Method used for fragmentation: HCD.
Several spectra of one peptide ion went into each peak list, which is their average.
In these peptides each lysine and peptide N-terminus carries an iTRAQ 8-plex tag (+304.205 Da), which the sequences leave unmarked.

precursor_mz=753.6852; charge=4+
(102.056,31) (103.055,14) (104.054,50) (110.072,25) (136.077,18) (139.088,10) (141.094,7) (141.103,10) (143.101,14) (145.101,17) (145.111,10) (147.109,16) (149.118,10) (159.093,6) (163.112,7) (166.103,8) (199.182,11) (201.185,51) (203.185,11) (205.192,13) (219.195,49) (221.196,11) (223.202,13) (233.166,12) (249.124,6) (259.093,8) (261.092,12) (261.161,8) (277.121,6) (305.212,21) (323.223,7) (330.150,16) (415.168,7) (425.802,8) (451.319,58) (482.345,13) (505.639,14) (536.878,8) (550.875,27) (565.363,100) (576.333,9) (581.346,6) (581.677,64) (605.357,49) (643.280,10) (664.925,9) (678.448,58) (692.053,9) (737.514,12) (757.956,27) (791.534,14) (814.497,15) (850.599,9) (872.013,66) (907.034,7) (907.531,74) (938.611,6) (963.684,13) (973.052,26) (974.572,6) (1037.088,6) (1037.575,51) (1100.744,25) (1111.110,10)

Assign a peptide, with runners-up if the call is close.
KIIHPMGEIDAMEFLINK
Chance of being right: 0.99

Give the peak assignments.
102.056 [immonium E]; 104.054 [immonium M]; 110.072 [immonium H]; 233.166 [internal FL-CO]; 249.124 [internal EF-CO]; 261.092 [internal ME]; 261.161 [internal FL]; 277.121 [internal EF]; 305.212 [whole tag]; 415.168 [internal PMGE]; 425.802 [b2 2+]; 451.319 [y1]; 482.345 [b3 2+]; 505.639 [b8 3+]; 550.875 [b4 2+]; 565.363 [y2]; 581.677 [b10 3+]; 605.357 [b11 3+]; 643.280 [internal PMGEID]; 664.925 [b6 2+]; 678.448 [y3]; 692.053 [b13 3+]; 737.514 [b1]; 757.956 [b8 2+]; 791.534 [y4]; 814.497 [b9 2+]; 850.599 [b2]; 872.013 [b10 2+]; 907.531 [b11 2+]; 938.611 [y5]; 963.684 [b3]; 973.052 [b12 2+]; 1037.575 [b13 2+]; 1100.744 [b4]; 1111.110 [b14 2+]

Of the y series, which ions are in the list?
y1, y2, y3, y4 and y5.